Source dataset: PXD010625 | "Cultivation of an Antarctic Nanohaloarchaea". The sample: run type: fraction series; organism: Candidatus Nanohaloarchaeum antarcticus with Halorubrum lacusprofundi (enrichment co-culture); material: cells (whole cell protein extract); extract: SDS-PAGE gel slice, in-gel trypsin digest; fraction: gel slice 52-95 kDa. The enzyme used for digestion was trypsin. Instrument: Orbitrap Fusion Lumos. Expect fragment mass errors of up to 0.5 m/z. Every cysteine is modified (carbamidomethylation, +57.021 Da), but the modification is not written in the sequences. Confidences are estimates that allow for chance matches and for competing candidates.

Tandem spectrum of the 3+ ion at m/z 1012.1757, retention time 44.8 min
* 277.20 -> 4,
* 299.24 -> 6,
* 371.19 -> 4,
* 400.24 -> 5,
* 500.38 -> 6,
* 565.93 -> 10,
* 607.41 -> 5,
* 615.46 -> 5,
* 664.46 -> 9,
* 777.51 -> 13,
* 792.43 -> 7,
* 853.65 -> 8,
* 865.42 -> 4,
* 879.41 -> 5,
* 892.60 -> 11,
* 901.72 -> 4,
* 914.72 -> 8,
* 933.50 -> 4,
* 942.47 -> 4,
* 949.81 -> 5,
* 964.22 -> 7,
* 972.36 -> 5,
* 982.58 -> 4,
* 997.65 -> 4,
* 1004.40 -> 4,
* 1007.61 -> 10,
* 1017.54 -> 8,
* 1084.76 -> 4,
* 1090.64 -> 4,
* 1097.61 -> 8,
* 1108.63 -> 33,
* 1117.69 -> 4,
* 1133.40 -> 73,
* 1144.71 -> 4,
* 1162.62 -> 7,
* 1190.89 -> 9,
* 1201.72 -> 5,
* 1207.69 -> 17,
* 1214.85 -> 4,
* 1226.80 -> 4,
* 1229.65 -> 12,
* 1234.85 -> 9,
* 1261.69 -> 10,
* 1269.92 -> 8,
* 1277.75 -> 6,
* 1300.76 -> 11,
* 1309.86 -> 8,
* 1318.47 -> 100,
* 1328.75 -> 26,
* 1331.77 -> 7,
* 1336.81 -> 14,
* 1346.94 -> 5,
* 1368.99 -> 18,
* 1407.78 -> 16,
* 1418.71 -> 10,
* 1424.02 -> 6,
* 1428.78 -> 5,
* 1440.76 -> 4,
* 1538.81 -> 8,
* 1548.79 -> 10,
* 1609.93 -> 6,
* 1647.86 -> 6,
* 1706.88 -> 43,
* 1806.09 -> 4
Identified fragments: 607.41 (y5); 664.46 (y6); 777.51 (y7); 892.60 (y8); 1007.61 (y9); 1108.63 (y10); 1207.69 (y11); 1336.81 (y12); 1407.78 (y13); 1538.81 (y14); 1706.88 (y16); 1806.09 (y17); 1190.89 (y22^2+); 1269.92 (y24^2+); 1318.47 (y25^2+); 1368.99 (y26^2+); 299.24 (b3); 400.24 (b4); 792.43 (b8); 1017.54 (b10); 565.93 (b11^2+); 1229.65 (b12); 1328.75 (b13); 914.72 (b18^2+); 964.22 (b19^2+); 1214.85 (b24^2+); 1090.64 (y10-H2O); 1201.72 (a12); 1300.76 (a13)
Best hit: AVQTPASDPQLVVPAMAEVTDDLGFAITR plus a sodium ion in place of a proton (+21.982 Da), site not determined
Confidence: good, 90%
Precursor neutral mass: 3033.505 Da